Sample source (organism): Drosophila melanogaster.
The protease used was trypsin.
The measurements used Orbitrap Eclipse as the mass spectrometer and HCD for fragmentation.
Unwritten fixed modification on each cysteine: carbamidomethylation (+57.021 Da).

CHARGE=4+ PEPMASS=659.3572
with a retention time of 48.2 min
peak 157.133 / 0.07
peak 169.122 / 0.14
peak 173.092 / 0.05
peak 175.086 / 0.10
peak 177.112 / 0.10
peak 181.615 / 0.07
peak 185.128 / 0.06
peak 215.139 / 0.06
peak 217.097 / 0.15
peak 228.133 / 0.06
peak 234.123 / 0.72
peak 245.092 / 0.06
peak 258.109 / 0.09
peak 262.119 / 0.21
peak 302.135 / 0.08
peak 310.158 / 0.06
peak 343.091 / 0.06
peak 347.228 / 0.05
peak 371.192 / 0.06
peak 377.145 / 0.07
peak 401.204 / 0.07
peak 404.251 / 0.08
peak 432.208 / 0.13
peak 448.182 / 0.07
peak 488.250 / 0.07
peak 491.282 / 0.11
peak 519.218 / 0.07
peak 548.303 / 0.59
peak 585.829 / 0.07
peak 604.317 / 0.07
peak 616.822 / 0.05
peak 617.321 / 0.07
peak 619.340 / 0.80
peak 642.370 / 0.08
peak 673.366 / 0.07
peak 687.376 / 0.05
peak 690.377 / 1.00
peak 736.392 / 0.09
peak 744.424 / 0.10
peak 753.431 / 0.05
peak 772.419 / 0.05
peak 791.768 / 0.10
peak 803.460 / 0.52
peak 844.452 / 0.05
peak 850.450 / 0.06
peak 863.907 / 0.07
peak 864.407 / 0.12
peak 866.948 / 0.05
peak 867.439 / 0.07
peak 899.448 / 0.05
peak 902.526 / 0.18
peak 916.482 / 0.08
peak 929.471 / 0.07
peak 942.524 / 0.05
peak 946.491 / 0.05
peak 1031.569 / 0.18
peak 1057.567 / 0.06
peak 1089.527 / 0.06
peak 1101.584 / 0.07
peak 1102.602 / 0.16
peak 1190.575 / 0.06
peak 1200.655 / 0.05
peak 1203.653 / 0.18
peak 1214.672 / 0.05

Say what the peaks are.
347.228 y3 +SLK, 404.251 y4 +G, 491.282 y5 +S, 548.303 y6 +G, 619.340 y7 +A, 690.377 y8 +A, 803.460 y9 +L, 902.526 y10 +V, 1031.569 y11 +E, 1102.602 y12 +A, 1203.653 y13 +T, 753.431 y23+++, 791.768 y24+++ +D, 262.119 b2 +NF, 377.145 b3 +D, 448.182 b4 +A, 519.218 b5 +A, 1089.527 b10, 1190.575 b11 +T, 866.948 b16++, 916.482 b17++ +V, 245.092 b2-NH3, 234.123 a2, 157.133 AI-CO internal, 173.092 TA internal, 185.128 AI internal, 215.139 IT internal, 258.109 DAA internal, 302.135 TAE internal, 371.192 DAAI internal, 401.204 TAEV internal, 432.208 SDTK internal

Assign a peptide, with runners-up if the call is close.
- NFDAAIVRSDTKITAEVLAAGSGSLK (0.99)

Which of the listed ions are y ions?
y3, y4, y5, y6, y7, y8, y9, y10, y11, y12, y13, y23 and y24.